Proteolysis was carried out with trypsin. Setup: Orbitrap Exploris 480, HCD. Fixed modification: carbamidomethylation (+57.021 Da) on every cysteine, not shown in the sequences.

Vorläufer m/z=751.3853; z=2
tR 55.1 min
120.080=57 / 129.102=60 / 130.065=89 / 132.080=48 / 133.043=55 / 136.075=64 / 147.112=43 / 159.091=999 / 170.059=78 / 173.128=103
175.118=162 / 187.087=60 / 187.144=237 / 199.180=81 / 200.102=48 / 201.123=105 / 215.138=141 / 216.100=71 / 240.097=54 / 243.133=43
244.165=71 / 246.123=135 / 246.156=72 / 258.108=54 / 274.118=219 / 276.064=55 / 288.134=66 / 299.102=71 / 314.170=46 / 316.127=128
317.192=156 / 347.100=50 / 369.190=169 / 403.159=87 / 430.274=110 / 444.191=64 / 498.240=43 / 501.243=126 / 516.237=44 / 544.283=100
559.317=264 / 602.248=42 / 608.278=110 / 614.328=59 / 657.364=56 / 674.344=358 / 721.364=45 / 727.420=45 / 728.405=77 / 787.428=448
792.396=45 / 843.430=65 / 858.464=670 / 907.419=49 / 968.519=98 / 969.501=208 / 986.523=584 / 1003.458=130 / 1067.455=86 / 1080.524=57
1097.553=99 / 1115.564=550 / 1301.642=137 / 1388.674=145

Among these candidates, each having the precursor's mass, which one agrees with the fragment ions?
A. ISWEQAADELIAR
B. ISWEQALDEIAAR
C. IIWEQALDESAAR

Answer: B, ISWEQALDEIAAR. Match counts for b and y ions: 10 for A, 13 for B and 5 for C.

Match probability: 0.99
Peak identities:
159.091: imm. W
173.128: a2
175.118: y1
200.102: internal QA
201.123: b2
215.138: internal EI-CO
240.097: internal EQ-H2O
243.133: internal EI
246.123: internal SW-CO
246.156: y2
258.108: internal EQ
274.118: internal SW
288.134: internal WE-CO
314.170: internal EIA
316.127: internal WE
317.192: y3
369.190: b3-H2O
403.159: internal SWE
430.274: y4
559.317: y5
674.344: y6
787.428: y7
858.464: y8
968.519: y9-H2O
969.501: y9-NH3
986.523: y9
1097.553: y10-H2O
1115.564: y10
1301.642: y11
1388.674: y12